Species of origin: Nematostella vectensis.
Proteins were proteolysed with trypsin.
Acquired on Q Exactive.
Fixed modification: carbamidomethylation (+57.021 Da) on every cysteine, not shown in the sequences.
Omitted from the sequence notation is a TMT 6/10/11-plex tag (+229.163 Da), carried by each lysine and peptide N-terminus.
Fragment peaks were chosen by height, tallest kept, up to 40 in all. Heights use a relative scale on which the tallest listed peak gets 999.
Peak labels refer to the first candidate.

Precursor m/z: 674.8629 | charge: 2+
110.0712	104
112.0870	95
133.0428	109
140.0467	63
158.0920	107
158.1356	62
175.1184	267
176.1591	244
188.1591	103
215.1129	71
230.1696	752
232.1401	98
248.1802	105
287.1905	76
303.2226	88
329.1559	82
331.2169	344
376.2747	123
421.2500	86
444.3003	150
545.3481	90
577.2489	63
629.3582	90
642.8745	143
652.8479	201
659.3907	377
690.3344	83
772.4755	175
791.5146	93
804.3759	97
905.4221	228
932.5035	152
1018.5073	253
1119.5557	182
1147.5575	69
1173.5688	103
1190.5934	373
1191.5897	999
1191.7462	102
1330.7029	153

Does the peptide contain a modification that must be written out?
No, none.

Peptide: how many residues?
Length: 10 residues.

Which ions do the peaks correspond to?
{"whole tag": 230.17, "b4+": 659.39, "b1+": 331.22, "y1+": 175.12, "y9+": 1018.51, "y8+": 905.42, "b5+": 772.48, "b6+": 932.50, "b2+": 444.30, "Imm-C(cam)": 133.04, "y1-NH3+": 158.09, "y2+": 232.14, "y7+": 804.38, "Imm-R-NH3": 112.09, "b3+": 545.35, "a1+": 303.22, "y6+": 690.33, "y3-NH3+": 329.16, "y2-NH3+": 215.11, "y5+": 577.25}

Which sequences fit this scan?
TITNICANGR (secure, 99%)

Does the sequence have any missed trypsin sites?
None.

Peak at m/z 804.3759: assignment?
Identity of m/z 804.3759: y7+ - the last 7 residues (NICANGR), charge 1+.

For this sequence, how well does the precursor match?
With a calculated m/z of 674.8639, the error comes to -1.4 ppm.

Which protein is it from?
Uncharacterized protein (NEMVEDRAFT_v1g11770, A7SBY8), residues 69 to 78.